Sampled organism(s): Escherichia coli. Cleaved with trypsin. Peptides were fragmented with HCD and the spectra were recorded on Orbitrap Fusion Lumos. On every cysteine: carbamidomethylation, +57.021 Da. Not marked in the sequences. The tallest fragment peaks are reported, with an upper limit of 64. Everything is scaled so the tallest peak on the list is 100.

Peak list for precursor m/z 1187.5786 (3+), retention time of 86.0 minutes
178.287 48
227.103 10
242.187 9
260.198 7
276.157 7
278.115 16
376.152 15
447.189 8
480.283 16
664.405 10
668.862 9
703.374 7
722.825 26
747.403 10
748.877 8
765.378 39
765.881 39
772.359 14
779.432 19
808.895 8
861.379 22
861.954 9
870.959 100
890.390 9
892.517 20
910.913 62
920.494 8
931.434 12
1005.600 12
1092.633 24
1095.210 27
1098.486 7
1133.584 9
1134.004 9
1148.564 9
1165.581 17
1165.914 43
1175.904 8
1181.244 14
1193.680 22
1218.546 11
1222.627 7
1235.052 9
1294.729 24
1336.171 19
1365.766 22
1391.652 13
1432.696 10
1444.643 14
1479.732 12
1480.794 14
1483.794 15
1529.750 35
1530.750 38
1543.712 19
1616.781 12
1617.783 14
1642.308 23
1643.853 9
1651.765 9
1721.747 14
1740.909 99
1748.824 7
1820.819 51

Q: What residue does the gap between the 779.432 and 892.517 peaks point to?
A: The residue mass of leucine or isoleucine (L/I) is 113.084, which matches the gap of 113.085.

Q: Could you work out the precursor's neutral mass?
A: It comes to 3559.714 Da, via (m/z − 1.00728) × 3.

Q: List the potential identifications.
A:
  YNPEVDTAPHSAFYEVPYDATTSLLDALGYIK (secure, 99%)

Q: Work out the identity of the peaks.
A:
227.103  int(PE)
242.187  y2-H2O
260.198  y2
278.115  b2
447.189  int(PYDA)
480.283  y4
664.405  y6
779.432  y7
861.379  b15++
861.954  y16-H2O++
870.959  y16++
890.390  b8
892.517  y8
910.913  b16++
920.494  y17++
1005.600  y9
1092.633  y10
1095.210  y30+++
1098.486  b19++
1134.004  b20++
1193.680  y11
1235.052  b22++
1294.729  y12
1336.171  y24++
1365.766  y13
1391.652  b25++
1479.732  y27++
1480.794  y14
1642.308  y30++
1643.853  y15
1721.747  b15
1740.909  y16
1820.819  b16
Another precursor seems to contribute: DM[Oxidation]IQNHLLQILCMIAMSPPSDLSADSIRDEK [z=3] - y2 276.157, b3 376.152, y6 747.403, y10 1133.584, b10 1222.627, y13 1432.696, y14 1529.750, y15 1616.781